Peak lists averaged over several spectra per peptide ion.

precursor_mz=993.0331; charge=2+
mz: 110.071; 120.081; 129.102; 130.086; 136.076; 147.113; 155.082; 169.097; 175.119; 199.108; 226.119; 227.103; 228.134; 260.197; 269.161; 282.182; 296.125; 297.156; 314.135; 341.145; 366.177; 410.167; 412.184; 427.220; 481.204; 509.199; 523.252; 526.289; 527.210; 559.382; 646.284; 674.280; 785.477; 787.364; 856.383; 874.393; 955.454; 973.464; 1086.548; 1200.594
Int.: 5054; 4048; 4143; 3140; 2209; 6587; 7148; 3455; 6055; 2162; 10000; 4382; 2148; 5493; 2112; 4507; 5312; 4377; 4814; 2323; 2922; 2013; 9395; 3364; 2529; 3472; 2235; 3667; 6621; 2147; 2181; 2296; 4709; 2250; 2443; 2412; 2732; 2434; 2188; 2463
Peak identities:
* 147.11 = y(1) +K
* 260.20 = y(2) +I
* 559.38 = y(5) +SLV
* 785.48 = y(7) +PE
* 155.08 = b(2) +PG
* 226.12 = b(3) +A
* 297.16 = b(4) +A
* 412.18 = b(5) +D
* 527.21 = b(6) +D
* 674.28 = b(7) +F
* 787.36 = b(8) +L
* 874.39 = b(9) +S
* 973.46 = b(10) +V
* 1086.55 = b(11) +I
* 1200.59 = b(12) +N
* 129.10 = y(1)-H2O
* 130.09 = y(1)-NH3
* 509.20 = b(6)-H2O
* 856.38 = b(9)-H2O
* 955.45 = b(10)-H2O
* 269.16 = a(4)
* 646.28 = a(7)
* 199.11 = internal PE-CO
* 227.10 = internal PE
* 228.13 = internal IN
* 296.13 = internal PES-H2O
* 314.14 = internal PES
* 341.15 = internal NPE
* 427.22 = internal PESL
* 526.29 = internal PESLV
* 120.08 = immonium F
Best match: PGAADDFLSVINPESLVIK - 99%
Mods: none
Chemical formula: C90H145N21O29
Monoisotopic mass: 1984.0517 Da
Cleavages seen: 14 of 18
From protein: Glutamine--tRNA ligase (glnS, P00962)
Residues: 482-500
Organism: Escherichia coli
Residues whose order the peaks leave open: P1-G2, P13-E14, S15-V17

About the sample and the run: Material from Escherichia coli was analysed. The data were collected using HCD fragmentation.